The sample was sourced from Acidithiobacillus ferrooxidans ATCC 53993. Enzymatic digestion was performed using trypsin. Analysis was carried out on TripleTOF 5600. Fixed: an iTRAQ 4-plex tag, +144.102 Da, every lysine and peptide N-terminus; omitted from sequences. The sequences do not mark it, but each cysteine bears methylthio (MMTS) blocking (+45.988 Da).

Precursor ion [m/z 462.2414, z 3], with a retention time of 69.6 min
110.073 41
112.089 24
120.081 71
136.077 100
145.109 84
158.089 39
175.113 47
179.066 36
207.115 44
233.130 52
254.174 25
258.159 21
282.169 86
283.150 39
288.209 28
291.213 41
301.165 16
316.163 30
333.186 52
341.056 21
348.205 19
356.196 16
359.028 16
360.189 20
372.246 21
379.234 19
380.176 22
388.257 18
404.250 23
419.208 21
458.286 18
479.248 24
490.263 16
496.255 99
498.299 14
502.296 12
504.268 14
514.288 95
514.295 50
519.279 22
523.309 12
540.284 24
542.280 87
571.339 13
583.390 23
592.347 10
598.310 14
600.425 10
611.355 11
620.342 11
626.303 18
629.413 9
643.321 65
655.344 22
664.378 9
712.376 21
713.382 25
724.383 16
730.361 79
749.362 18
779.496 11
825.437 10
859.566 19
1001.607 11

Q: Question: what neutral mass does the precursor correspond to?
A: The neutral mass is 1383.702 Da, from (m/z − 1.00728) × 3.

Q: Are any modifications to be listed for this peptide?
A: No reportable modification.

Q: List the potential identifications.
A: HPYISFYTGR (0.99)

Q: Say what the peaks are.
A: {"110.073": "H immonium", "120.081": "F immonium", "136.077": "Y immonium", "145.109": "tag ion", "254.174": "a1", "282.169": "b1", "316.163": "y3-NH3", "333.186": "y3", "496.255": "y4", "514.288": "a3", "542.280": "b3", "626.303": "y5-NH3", "643.321": "y5", "724.383": "b5-H2O", "730.361": "y6", "825.437": "y7-H2O"}